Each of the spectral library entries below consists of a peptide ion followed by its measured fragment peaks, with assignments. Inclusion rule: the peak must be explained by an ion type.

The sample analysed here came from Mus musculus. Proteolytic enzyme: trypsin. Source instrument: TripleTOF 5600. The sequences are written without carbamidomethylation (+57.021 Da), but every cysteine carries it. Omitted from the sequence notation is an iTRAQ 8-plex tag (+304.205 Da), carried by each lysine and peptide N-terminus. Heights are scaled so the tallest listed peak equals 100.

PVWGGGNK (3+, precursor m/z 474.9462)
159.092 100 imm W
451.317 25 y1+
473.337 30 a2+
501.326 88 b2+
679.404 11 y4+
736.421 15 y5+
Posterior probability: 0.99

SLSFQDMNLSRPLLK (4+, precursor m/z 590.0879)
305.210 24 cleaved tag
392.242 79 b1+
451.311 51 y1+
487.310 24 b2-H2O+
505.323 57 b2+
574.345 100 b3-H2O+
592.362 71 b3+
622.904 22 y8++
774.529 22 y4+
1375.825 27 y9+
1490.848 28 y10+
Posterior probability: 0.99

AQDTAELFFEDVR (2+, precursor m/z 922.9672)
158.094 6 y1-NH3+
175.120 23 y1+
257.164 6 y2-NH3+
274.189 100 y2+
305.212 7 cleaved tag
376.245 36 b1+
389.213 9 y3+
504.307 11 b2+
619.332 30 b3+
665.321 4 y5+
720.377 4 b4+
791.419 9 b5+
812.399 9 y6+
913.970 4 precursor-H2O++
914.456 5 precursor-NH3++
920.464 19 b6+
925.477 17 y7+
1033.539 20 b7+
1054.512 5 y8+
1125.560 7 y9+
1180.613 4 b8+
1226.601 34 y10+
1327.686 5 b9+
1341.642 15 y11+
1452.682 10 y12-NH3+
1469.675 23 y12+
Posterior probability: 0.99

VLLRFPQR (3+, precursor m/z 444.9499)
112.086 23 imm R-NH3
175.120 88 y1+
286.154 19 y2-NH3+
305.215 41 cleaved tag
400.228 71 y3+
404.286 100 b1+
517.362 43 b2+
547.307 44 y4+
686.374 42 y5-NH3+
786.551 24 b4+
799.461 31 y6-NH3+
912.542 27 y7-NH3+
1158.720 16 b7+
Posterior probability: 0.99

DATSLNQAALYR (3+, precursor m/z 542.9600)
136.075 25 imm Y
158.093 14 y1-NH3+
175.119 30 y1+
243.110 12 internal NQ
321.155 23 y2-NH3+
338.182 19 y2+
420.236 100 b1+
434.245 8 y3-NH3+
451.265 18 y3+
463.279 8 a2+
491.269 33 b2+
522.305 53 y4+
574.309 31 b3-H2O+
592.315 14 b3+
593.340 54 y5+
661.343 51 b4-H2O+
679.350 38 b4+
704.382 8 y6-NH3+
721.397 25 y6+
774.425 7 b5-H2O+
818.418 13 y7-NH3+
835.439 36 y7+
Posterior probability: 0.99